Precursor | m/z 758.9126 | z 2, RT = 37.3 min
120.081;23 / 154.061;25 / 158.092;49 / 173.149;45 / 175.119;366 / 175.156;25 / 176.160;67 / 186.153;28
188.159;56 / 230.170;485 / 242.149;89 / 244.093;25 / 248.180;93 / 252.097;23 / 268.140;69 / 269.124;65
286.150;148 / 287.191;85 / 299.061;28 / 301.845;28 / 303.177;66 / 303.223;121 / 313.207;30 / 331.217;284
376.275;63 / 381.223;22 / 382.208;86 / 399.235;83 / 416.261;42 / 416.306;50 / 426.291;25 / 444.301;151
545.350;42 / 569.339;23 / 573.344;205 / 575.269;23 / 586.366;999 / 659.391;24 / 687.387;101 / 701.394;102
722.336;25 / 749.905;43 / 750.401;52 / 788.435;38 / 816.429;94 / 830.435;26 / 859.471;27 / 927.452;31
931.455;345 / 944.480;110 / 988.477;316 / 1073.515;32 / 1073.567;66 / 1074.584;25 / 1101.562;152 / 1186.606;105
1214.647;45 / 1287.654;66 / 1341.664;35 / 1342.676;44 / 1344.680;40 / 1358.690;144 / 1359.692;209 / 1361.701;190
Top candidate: (tmt)-TLENEN(deam)GILQR
Reliability: confident
Molecular formula: C61[13C]4H110N17[15N]O23
Mass error: +0.7 ppm
Explained intensity: 74%
Backbone bonds with an ion: 10 of 10
Neutral mass: 1515.811 Da
Fragment annotation:
175.119 → y1
303.177 → y2
416.261 → y3
586.366 → y5
701.394 → y6
830.435 → y7
944.480 → y8
1073.515 → y9
1186.606 → y10
331.217 → b1
444.301 → b2
573.344 → b3
687.387 → b4
816.429 → b5
931.455 → b6
988.477 → b7
1101.562 → b8
1214.647 → b9
158.092 → y1-NH3
286.150 → y2-NH3
399.235 → y3-NH3
569.339 → y5-NH3
927.452 → y8-NH3
426.291 → b2-H2O
303.223 → a1
416.306 → a2
545.350 → a3
659.391 → a4
788.435 → a5
1073.567 → a8
749.905 → prec-H2O++
750.401 → prec-NH3++
242.149 → int(LQ)
244.093 → int(EN)
230.170 → cleaved tag

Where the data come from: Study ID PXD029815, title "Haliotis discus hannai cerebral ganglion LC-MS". Biological source: Haliotis discus hannai. The sample: run type: fraction series; material: cerebral ganglion; time of day: 00:00 (group D) and 12:00 (group L) mixed in TMT set. Proteins were proteolysed with trypsin. Spectra were acquired by HCD fragmentation; the instrument was LTQ FT.